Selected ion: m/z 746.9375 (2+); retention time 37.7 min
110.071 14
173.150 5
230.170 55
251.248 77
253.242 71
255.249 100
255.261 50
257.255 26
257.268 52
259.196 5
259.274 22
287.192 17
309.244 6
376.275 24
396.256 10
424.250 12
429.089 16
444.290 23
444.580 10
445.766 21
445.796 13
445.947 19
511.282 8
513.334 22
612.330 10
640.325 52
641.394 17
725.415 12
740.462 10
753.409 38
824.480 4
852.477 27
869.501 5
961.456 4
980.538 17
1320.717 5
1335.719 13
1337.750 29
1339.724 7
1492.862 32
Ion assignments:
* 376.275 = y1+
* 513.334 = y2+
* 641.394 = y3+
* 740.462 = y4+
* 287.192 = b1+
* 424.250 = b2+
* 511.282 = b3+
* 640.325 = b4+
* 753.409 = b5+
* 852.477 = b6+
* 980.538 = b7+
* 259.196 = a1+
* 396.256 = a2+
* 612.330 = a4+
* 725.415 = a5+
* 824.480 = a6+
* 1492.862 = precursor+
* 110.071 = Imm-H
* 230.170 = cleaved tag
Top hit: (+229.16)-GHSELVQHK(+229.16) (0.99)
Modifications: a TMT 6/10/11-plex tag on the N-terminus and a TMT 6/10/11-plex tag on K9 | Monoisotopic mass: 1491.8564 Da | Explained intensity: 40% | Backbone bonds with an ion: 8 of 8 | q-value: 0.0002

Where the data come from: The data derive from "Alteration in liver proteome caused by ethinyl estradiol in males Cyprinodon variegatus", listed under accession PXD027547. This one is from Cyprinodon variegatus. The sample: run type: fraction series; material: liver; sex: male; TMT mix: 5 ethinyl estradiol 100 ng/L pools and 5 solvent control (DMSO) pools; time: 7 days exposure. Proteolytic enzyme: trypsin. Acquired on LTQ Orbitrap Elite.